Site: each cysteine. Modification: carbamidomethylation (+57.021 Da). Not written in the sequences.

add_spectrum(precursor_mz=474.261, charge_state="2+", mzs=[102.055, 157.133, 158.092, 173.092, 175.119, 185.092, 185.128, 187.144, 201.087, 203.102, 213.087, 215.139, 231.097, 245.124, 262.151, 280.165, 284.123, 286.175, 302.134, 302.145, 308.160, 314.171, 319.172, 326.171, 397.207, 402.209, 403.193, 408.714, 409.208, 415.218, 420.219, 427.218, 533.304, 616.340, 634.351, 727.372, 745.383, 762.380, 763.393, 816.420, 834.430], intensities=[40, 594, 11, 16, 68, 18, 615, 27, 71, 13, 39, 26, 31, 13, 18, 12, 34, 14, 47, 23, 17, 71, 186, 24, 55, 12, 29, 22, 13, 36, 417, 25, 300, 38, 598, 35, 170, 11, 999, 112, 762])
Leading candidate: IAETLTGSR (secure, 99%)
PTMs: none
Chemical formula: C39H70N12O15
Share of listed intensity explained: 97%
Bond coverage: 8 of 8
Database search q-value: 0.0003
Taxon: Synechocystis sp.
Observed mass: 946.507 Da
What each peak is: {"y1": 175.119, "y2": 262.151, "y3": 319.172, "y4": 420.219, "y5": 533.304, "y6": 634.351, "y7": 763.393, "y8": 834.430, "b2": 185.128, "b3": 314.171, "b4": 415.218, "y1-NH3": 158.092, "y2-NH3": 245.124, "y3-NH3": 302.145, "y4-H2O": 402.209, "y4-NH3": 403.193, "y6-H2O": 616.340, "y7-H2O": 745.383, "y8-H2O": 816.420, "y8-H2O²⁺": 408.714, "y8-NH3²⁺": 409.208, "b4-H2O": 397.207, "a2": 157.133, "a3": 286.175, "int(AE-CO)": 173.092, "int(TL-CO)": 187.144, "int(AE)": 201.087, "int(ET-CO)": 203.102, "int(ET-H2O)": 213.087, "int(TL)": 215.139, "int(ET)": 231.097, "int(AET-H2O)": 284.123, "int(AET)": 302.134, "imm. E": 102.055}

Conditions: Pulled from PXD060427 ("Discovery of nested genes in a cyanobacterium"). The sample is from Synechocystis sp. PCC 6803. Sample details: strain: PCC 6803; material: cells; genotype: wild type with plasmid pVZ322S expressing Slr1079-3xFLAG; treatment: bait: Slr1079-3xFLAG; time: 24 h after rhamnose induction; medium: CD medium (high-density cultivation); extract: anti-FLAG co-immunoprecipitation eluate. Protease: trypsin. Mass spectrometer: Q Exactive HF. Multiply charged fragments may be listed at their singly charged m/z, since the data were charge-deconvoluted.